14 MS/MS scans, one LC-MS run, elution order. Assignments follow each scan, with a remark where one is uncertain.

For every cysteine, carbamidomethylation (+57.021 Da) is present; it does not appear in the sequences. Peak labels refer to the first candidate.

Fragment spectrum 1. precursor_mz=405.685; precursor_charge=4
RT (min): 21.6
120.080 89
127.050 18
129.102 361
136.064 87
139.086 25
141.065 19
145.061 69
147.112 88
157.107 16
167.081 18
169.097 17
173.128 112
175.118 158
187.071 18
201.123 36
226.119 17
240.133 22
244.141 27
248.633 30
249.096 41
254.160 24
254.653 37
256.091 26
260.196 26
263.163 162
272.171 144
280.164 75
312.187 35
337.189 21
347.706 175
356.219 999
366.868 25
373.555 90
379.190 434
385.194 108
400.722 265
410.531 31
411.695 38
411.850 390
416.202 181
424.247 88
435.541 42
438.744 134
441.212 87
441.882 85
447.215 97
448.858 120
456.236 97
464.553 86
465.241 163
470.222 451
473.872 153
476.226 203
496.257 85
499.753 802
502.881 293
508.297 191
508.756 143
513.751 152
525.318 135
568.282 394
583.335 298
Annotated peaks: y1 +R 175.118 | y2 +P 272.171 | y4 +PR 525.318 | y4(2+) 263.163 | y7(2+) +SST 400.722 | y8(2+) +E 465.241 | y10(3+) +HS(ph) 411.850 | y12(3+) +GE 473.872 | y13(3+) +S 502.881 | b2 +LS 201.123 | y1-H2O 157.107 | y2-H2O 254.160 | y4-NH3 508.297 | y4-NH3(2+) 254.653 | y8-H2O(2+) 456.236 | y9-H3PO4(2+) 499.753 | y10-H3PO4(2+) 568.282 | b3-H2O 240.133 | a2 173.128 | SG-H2O internal 127.050 | SG internal 145.061 | GE internal 187.071
ID: LSGEHS(ph)ESSTPRPR [moderate]; LSGEHSES(ph)STPRPR [very low]
Same sequence; the site is what is uncertain.
Source protein: Pogo transposable element with ZNF domain (POGZ, Q7Z3K3)

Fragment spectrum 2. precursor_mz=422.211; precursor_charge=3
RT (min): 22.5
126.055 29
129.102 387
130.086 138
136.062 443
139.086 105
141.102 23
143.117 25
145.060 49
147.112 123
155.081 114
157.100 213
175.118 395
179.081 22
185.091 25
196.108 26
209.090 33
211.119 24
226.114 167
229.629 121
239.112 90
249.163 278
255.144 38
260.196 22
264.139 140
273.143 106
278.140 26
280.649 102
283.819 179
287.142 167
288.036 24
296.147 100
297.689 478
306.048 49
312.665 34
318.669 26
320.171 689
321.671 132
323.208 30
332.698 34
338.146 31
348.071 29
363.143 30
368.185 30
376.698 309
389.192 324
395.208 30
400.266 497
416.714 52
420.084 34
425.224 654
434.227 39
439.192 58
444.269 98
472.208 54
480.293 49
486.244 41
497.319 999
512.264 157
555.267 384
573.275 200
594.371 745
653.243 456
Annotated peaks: y1 +R 175.118 | y3 +PK 400.266 | y4 +P 497.319 | y4(2+) 249.163 | y5 +P 594.371 | y5(2+) 297.689 | b2 +RY 320.171 | y4-NH3 480.293 | b3-H3PO4 389.192 | b4-H3PO4 486.244 | b5-H3PO4 573.275 | b5-H2O 653.243 | b5-H3PO4(2+) 287.142 | PS internal 185.091 | PPK internal 323.208
ID: RYS(ph)PSPPPKR [high]
Molecular formula: C53H86N17O17P
Monoisotopic mass: 1263.6125 Da
Source protein: Serine/arginine repetitive matrix protein 1 (SRRM1, Q8IYB3)

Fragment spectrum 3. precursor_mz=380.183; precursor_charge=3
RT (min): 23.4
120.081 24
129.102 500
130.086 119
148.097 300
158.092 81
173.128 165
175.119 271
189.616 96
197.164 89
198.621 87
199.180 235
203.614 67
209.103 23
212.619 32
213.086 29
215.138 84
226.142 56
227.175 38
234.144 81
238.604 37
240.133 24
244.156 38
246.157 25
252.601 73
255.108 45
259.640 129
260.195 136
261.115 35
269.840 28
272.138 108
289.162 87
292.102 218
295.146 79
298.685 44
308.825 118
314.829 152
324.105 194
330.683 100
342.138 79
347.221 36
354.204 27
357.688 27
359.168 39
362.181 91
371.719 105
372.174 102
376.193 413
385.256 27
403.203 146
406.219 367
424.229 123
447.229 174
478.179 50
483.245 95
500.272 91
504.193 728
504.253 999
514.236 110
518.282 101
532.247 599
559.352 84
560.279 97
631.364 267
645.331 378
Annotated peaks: y1 +R 175.119 | y2 +N 289.162 | y3 +S 376.193 | y4 +A 447.229 | y5 +G 504.253 | y7(3+) +TL 240.133 | b2 +RS(ph) 324.105 | y1-NH3 158.092 | y2-NH3 272.138 | y3-NH3 359.168 | b4-H3PO4 424.229 | b4-H2O 504.193 | b4-H3PO4(2+) 212.619 | b4-H2O(2+) 252.601
ID: RS(ph)PTLGASNR [high]
Molecular formula: C42H76N17O18P
Monoisotopic mass: 1137.5292 Da
Source protein: Myeloperoxidase (MPO, P05164)

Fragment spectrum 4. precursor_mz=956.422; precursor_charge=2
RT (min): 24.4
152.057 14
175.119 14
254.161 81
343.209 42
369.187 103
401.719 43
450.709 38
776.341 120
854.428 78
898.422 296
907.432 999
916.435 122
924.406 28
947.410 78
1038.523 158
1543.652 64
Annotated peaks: y1 +R 175.119 | y3 +PA 343.209 | y8 854.428 | y10 +PS 1038.523 | y15 1543.652 | b2 +RP 254.161 | b3 +D 369.187 | b8-H3PO4 776.341 | prec-H3PO4(2+) 907.432 | prec-H2O(2+) 947.410
ID: RPDHSGGS(ph)PSPPTSEPAR [moderate]; RPDHS(ph)GGSPSPPTSEPAR [very low]
Same sequence; the site is what is uncertain.
Source protein: Smad nuclear-interacting protein 1 (SNIP1, Q8TAD8)

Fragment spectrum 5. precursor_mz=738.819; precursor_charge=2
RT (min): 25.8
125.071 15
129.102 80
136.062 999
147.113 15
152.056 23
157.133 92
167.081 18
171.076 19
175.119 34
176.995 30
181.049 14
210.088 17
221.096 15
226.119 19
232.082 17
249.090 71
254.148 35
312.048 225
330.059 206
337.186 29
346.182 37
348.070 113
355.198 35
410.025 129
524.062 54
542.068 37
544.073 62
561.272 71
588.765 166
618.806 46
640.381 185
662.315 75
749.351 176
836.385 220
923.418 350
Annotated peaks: y1 +R 175.119 | y3 +GN 346.182 | y5 +TN 561.272 | y6 +T 662.315 | y7 +S 749.351 | y8 +S 836.385 | y9 +S 923.418 | b3-H3PO4 254.148 | b4-H3PO4 355.198 | a2 157.133
ID: ALS(ph)TTSSSTTNGNR [high]; ALST(ph)TSSSTTNGNR [very low]
Same sequence; the site is what is uncertain.
Molecular formula: C53H94N19O28P
Monoisotopic mass: 1475.6253 Da
Source protein: Cerebral cavernous malformations 2 protein (CCM2, Q9BSQ5)

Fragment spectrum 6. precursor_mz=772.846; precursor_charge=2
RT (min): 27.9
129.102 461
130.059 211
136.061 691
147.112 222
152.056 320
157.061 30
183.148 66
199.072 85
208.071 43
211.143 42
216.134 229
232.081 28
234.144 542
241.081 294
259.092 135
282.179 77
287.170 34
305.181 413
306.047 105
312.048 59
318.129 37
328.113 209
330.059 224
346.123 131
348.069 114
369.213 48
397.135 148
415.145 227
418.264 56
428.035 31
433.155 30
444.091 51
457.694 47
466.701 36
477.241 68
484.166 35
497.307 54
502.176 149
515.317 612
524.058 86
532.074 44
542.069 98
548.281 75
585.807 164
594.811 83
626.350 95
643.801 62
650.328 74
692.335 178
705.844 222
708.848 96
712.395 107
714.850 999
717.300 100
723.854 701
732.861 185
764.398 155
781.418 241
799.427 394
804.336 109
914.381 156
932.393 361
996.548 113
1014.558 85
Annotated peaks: y1 +K 147.112 | y2 +S 234.144 | y3 +A 305.181 | y4 +L 418.264 | y5 +P 515.317 | y12(2+) 643.801 | b2 +(ac)-SE 259.092 | b3 +S 346.123 | b4 +S 433.155 | y1-H2O 129.102 | y2-H2O 216.134 | y3-H2O 287.170 | y5-H2O 497.307 | y6-NH3 626.350 | y7-H3PO4 712.395 | y8-H3PO4 799.427 | y10-H3PO4 1014.558 | y12-H3PO4(2+) 594.811 | b2-H2O 241.081 | b3-H2O 328.113 | b4-H2O 415.145 | b5-H2O 502.176 | b7-H2O 717.300 | b8-H3PO4 804.336 | b9-H3PO4 932.393 | b9-H3PO4(2+) 466.701 | a3 318.129 | prec-H3PO4(2+) 723.854 | PL-CO internal 183.148 | PL internal 211.143 | PLA internal 282.179 | PLAS internal 369.213
ID: (ac)-SESSSKSS(ph)QPLASK [moderate]; (ac)-SESSSKS(ph)SQPLASK [very low]
Same sequence; the site is what is uncertain.
Source protein: High mobility group protein HMG-I/HMG-Y (HMGA1, P17096)

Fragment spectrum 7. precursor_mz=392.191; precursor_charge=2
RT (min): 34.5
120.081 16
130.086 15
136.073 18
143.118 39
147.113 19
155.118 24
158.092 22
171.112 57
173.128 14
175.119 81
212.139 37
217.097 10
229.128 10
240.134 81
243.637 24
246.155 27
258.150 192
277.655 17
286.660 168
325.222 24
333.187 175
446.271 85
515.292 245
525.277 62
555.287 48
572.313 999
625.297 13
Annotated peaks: y1 +R 175.119 | y2 +A 246.155 | y3 +S 333.187 | y4 +L 446.271 | b2 +LG 171.112 | y1-NH3 158.092 | y2-NH3 229.128 | y5-H3PO4 515.292 | y5-H3PO4(2+) 258.150 | y6-H3PO4 572.313 | y6-H3PO4(2+) 286.660 | b3-H3PO4 240.134 | a2 143.118
ID: LGS(ph)LSAR [very high]
Molecular formula: C29H55N10O13P
Monoisotopic mass: 782.3688 Da

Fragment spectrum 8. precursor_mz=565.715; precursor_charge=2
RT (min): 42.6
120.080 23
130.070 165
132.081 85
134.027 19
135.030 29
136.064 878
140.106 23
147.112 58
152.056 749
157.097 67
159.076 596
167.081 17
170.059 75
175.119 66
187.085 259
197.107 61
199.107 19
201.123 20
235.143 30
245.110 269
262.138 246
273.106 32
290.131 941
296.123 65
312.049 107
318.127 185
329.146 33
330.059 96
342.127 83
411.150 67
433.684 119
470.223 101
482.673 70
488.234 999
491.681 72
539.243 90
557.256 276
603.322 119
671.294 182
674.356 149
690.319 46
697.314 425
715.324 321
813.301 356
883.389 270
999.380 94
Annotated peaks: y1 +K 147.112 | y2 +D 262.138 | y4 +PE 488.234 | y7 +GTS(ph) 813.301 | y8 +W 999.380 | b2 +MW 318.127 | y2-NH3 245.110 | y4-H2O 470.223 | y5-H3PO4 557.256 | y7-H3PO4 715.324 | y8-NH3(2+) 491.681 | a2 290.131 | GT internal 159.076 | PED internal 342.127
ID: MWGTS(ph)PEDK [high]
Molecular formula: C45H68N11O19PS
Monoisotopic mass: 1129.4151 Da
Source protein: mRNA (2'-O-methyladenosine-N(6)-)-methyltransferase (PCIF1, Q9H4Z3)

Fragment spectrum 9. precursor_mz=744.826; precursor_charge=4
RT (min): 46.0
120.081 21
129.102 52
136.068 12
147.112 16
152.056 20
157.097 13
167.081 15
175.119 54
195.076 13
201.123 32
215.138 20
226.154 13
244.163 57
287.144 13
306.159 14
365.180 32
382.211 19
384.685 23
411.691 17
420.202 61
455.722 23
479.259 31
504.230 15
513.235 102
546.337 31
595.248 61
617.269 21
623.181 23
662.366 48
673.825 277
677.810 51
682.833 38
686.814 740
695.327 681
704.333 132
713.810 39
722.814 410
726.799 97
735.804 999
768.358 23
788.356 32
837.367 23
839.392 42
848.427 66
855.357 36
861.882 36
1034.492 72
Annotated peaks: y1 +K 147.112 | y2 +P 244.163 | y5 +PSS(ph) 595.248 | y7 +LE 837.367 | y14(2+) 855.357 | b7 768.358 | b7(2+) 384.685 | b8 +A 839.392 | b8(2+) 420.202 | b9(2+) +A 455.722 | b10(2+) +D 513.235 | y1-H2O 129.102 | y2-H2O 226.154 | y3-H3PO4(2+) 157.097 | b8-NH3(2+) 411.691 | b10-H2O(2+) 504.230 | imm(F) 120.081
ID: KTAHNSEAADLEESFNEHELEPSS(ph)PK [moderate]; KTAHNSEAADLEESFNEHELEPS(ph)SPK [very low]
Same sequence; the site is what is uncertain.
Source protein: Isoform 2 of PHD finger protein 6 (PHF6, Q8IWS0-2)

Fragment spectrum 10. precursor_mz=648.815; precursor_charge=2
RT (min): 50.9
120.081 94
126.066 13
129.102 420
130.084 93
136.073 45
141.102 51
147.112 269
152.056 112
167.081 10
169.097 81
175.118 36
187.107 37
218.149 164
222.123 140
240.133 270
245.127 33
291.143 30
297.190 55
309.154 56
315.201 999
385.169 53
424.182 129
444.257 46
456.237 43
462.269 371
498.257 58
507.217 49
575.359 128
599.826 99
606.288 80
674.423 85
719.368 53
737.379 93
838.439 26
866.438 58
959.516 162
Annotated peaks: y1 +K 147.112 | y2 +A 218.149 | y3 +P 315.201 | y4 +F 462.269 | y6 +VL 674.423 | b2 +(pyro)-QK 240.133 | y1-H2O 129.102 | y1-NH3 130.084 | y3-H2O 297.190 | y4-H2O 444.257 | y9-H3PO4 959.516 | b2-H2O 222.123 | b3-H3PO4 309.154 | b4-H3PO4 424.182 | b7-H3PO4 737.379 | prec-H3PO4(2+) 599.826 | PA-CO internal 141.102 | PA internal 169.097 | FP internal 245.127 | imm(F) 120.081
ID: (pyro)-QKS(ph)DTVLFPAK [high]
Molecular formula: C56H90N13O20P
Monoisotopic mass: 1295.6163 Da
Source protein: Protein DBF4 homolog A (DBF4, Q9UBU7)

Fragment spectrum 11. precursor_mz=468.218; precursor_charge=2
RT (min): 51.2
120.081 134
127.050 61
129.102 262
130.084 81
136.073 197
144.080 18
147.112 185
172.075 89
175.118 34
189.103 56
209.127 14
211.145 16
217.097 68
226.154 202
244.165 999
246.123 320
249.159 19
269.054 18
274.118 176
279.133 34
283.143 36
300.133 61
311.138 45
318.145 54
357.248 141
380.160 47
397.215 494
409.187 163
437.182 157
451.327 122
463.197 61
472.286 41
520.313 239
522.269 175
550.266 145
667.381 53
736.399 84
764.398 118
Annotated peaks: y1 +K 147.112 | y2 +P 244.165 | y3 +L 357.248 | y4 +Y 520.313 | y5 +F 667.381 | b2 +TS(ph) 269.054 | y1-H2O 129.102 | y1-NH3 130.084 | y2-H2O 226.154 | y6-H3PO4 736.399 | b3-H3PO4 318.145 | LP internal 211.145 | FY-CO internal 283.143 | FY internal 311.138 | imm(F) 120.081 | imm(Y) 136.073
ID: TS(ph)FYLPK [high]; T(ph)SFYLPK [very low]
Same sequence; the site is what is uncertain.
Molecular formula: C42H63N8O14P
Monoisotopic mass: 934.4201 Da
Source protein: Ras association domain-containing protein 1 (RASSF1, Q9NS23)

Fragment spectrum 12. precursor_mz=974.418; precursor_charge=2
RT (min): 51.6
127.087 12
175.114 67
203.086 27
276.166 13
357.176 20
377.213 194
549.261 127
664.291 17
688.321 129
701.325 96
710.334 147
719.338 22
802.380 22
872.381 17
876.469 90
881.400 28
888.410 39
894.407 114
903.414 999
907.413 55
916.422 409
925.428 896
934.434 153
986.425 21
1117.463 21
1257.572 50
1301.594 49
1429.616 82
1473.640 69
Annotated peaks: y2 +TR 276.166 | y3 +T 377.213 | y5 +GD 549.261 | y6 +D 664.291 | b2 +AM 203.086 | y7-H2O 802.380 | y13-H3PO4(2+) 710.334 | b12-H3PO4 1301.594 | b14-H3PO4 1473.640 | prec-H3PO4(2+) 925.428 | LDQ internal 357.176
ID: AMLDQLMGTS(ph)RDGDTTR [low]; AMLDQLMGT(ph)SRDGDTTR [low]
Same sequence; the site is what is uncertain.
Source protein: Putative RNA-binding protein Luc7-like 2 (LUC7L2, Q9Y383)

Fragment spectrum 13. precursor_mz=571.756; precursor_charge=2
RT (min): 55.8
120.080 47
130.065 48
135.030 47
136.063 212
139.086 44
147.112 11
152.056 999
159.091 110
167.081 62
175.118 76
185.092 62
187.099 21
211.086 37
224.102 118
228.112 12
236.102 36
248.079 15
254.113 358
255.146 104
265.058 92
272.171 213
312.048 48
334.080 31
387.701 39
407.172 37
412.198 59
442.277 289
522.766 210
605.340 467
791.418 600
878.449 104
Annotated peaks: y1 +R 175.118 | y2 +P 272.171 | y4 +GI 442.277 | y5 +Y 605.340 | y6 +W 791.418 | y7 +S 878.449 | b2 +S(ph)P 265.058 | y2-NH3 255.146 | y6-NH3(2+) 387.701 | b2-H3PO4 167.081 | b3-H3PO4 254.113 | b3-H2O 334.080 | prec-H3PO4(2+) 522.766 | PS internal 185.092 | WYG internal 407.172 | imm(W) 159.091
ID: S(ph)PSWYGIPR [very high]
Molecular formula: C50H72N13O16P
Monoisotopic mass: 1141.4958 Da
Source protein: General transcription factor II-I (GTF2I, P78347)

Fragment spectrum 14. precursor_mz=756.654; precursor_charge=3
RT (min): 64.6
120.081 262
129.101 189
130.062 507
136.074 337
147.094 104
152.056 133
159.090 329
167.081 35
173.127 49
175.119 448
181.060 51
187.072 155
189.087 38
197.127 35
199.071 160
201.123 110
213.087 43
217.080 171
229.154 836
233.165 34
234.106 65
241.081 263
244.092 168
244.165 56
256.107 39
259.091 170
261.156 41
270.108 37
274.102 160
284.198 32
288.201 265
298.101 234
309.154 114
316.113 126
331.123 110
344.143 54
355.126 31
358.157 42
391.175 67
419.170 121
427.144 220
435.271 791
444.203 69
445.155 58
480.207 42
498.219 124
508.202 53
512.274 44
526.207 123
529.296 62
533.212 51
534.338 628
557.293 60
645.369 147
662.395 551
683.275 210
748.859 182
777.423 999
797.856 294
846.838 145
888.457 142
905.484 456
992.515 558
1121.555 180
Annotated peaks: y1 +R 175.119 | y2 +L 288.201 | y3 +F 435.271 | y4 +V 534.338 | y5 +Q 662.395 | y6 +D 777.423 | y7 +Q 905.484 | y8 +S 992.515 | y9 +E 1121.555 | b2 +EG 187.072 | b3 +E 316.113 | b4 +E 445.155 | y5-NH3 645.369 | y7-NH3 888.457 | b3-H2O 298.101 | b4-H2O 427.144 | SE-CO internal 189.087 | SE-H2O internal 199.071 | SE internal 217.080 | FL-CO internal 233.165 | EE-H2O internal 241.081 | QD internal 244.092 | EE internal 259.091 | FL internal 261.156 | SQD internal 331.123 | EEV internal 358.157 | imm(F) 120.081 | imm(Y) 136.074 | imm(W) 159.090
ID: EGEEVYS(ph)WSESQDQVFLR [moderate]; EGEEVYSWS(ph)ESQDQVFLR [very low]; EGEEVY(ph)SWSESQDQVFLR [very low]
Same sequence; the site is what is uncertain.
Source protein: Integrator complex subunit 1 (INTS1, Q8N201)

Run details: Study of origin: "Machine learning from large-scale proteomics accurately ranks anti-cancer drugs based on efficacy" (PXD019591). Source organism: Homo sapiens. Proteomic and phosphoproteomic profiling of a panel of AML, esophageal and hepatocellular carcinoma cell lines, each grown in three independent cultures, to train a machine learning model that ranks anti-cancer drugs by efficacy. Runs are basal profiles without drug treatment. Experimental condition: material: cancer cell line. Peptides were generated by digestion with trypsin. Recorded on Q Exactive Plus.